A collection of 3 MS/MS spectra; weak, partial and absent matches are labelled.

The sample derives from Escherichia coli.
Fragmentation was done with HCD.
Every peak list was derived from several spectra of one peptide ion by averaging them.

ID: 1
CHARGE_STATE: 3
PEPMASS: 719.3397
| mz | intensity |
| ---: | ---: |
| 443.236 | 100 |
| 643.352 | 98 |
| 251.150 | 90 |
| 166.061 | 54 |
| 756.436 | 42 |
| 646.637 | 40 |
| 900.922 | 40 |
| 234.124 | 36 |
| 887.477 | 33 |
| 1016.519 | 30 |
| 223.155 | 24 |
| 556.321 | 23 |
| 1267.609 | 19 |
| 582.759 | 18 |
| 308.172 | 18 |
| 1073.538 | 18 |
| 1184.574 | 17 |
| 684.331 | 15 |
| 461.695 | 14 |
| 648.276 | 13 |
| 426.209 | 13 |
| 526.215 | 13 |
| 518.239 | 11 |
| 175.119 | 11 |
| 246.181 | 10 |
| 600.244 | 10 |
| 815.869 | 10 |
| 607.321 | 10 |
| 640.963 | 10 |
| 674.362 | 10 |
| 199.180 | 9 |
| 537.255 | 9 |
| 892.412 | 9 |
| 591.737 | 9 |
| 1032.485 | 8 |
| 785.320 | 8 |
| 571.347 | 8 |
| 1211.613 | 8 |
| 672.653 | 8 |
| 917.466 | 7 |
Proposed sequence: IHGLADC[Carbamidomethyl]M[Carbamidomethyl]QGEMISLPGNR
Conf.: 0.95
Elemental formula: C88H146N28O29S3; Calculated mass: 2154.9973 Da
Assigned peaks: 175.119 -> y1, 223.155 -> a2, 251.150 -> b2, 308.172 -> b3, 426.209 -> y4-NH3, 443.236 -> y4, 556.321 -> y5, 607.321 -> b6, 643.352 -> y6, 756.436 -> y7, 887.477 -> y8, 1016.519 -> y9, 1073.538 -> y10, 1184.574 -> y11-NH3

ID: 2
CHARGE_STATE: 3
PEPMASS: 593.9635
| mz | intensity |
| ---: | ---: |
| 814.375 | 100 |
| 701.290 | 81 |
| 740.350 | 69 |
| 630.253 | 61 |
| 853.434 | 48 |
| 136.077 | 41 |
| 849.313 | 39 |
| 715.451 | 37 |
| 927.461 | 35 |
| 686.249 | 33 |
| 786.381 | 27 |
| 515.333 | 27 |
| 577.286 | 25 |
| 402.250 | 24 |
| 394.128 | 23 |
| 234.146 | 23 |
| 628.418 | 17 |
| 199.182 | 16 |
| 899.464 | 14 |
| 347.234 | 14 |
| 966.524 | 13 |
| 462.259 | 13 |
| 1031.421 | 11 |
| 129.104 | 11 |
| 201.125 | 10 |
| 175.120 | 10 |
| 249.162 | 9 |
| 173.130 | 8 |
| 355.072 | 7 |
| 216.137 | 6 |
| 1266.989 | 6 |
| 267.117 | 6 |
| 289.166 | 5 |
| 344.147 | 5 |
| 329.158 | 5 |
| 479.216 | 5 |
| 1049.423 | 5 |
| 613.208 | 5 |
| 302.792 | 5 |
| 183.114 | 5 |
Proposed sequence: [Carbamidomethyl]-DRGEDALIIYDDLSK
Conf.: 0.75
Lower-ranked matches: D[Carbamidomethyl]RGEDALIIYDDLSK [0.10]; DRGE[Carbamidomethyl]DALIIYDDLSK [0.05]; DRGED[Carbamidomethyl]ALIIYDDLSK [0.05]
The doubt is over which residue is modified.
Assigned peaks, assuming the first: 129.104 -> y1-H2O, 136.077 -> imm Y, 173.130 -> internal LS-CO, 183.114 -> internal LS-H2O, 201.125 -> internal LS, 216.137 -> y2-H2O, 234.146 -> y2, 329.158 -> b2, 344.147 -> internal DDL, 347.234 -> y3, 394.128 -> internal YDD, 462.259 -> y4, 577.286 -> y5, 630.253 -> b5, 701.290 -> b6, 740.350 -> y6, 786.381 -> a7, 814.375 -> b7, 853.434 -> y7, 899.464 -> a8, 927.461 -> b8, 966.524 -> y8

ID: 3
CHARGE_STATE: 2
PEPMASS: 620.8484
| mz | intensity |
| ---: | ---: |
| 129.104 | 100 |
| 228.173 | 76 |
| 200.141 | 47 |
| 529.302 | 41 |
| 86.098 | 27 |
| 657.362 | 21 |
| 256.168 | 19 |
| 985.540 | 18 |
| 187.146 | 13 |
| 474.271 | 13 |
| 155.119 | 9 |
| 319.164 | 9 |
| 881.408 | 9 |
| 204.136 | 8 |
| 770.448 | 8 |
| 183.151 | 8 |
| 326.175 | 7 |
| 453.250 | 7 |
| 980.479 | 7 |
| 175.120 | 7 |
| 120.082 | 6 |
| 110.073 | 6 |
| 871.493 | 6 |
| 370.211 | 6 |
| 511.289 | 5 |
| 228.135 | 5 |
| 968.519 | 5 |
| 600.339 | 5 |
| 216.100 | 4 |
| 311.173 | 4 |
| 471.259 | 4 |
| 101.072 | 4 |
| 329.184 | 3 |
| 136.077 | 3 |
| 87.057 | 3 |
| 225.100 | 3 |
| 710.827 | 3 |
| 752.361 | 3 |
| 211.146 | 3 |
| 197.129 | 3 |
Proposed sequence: [Carbamidomethyl]-VVNTLGAPIDGK
Conf.: 0.99
Elemental formula: C54H93N15O18; Calculated mass: 1239.6823 Da
Assigned peaks: 86.098 -> imm L/I, 87.057 -> imm N, 129.104 -> a1, 183.151 -> internal PI-CO, 204.136 -> y2, 211.146 -> internal PI, 216.100 -> internal NT, 228.173 -> a2, 256.168 -> b2, 319.164 -> y3, 326.175 -> internal PID, 329.184 -> y7++, 370.211 -> b3, 453.250 -> b4-H2O, 471.259 -> b4, 511.289 -> y5-H2O, 529.302 -> y5, 600.339 -> y6, 657.362 -> y7, 770.448 -> y8, 871.493 -> y9, 968.519 -> y10-NH3, 985.540 -> y10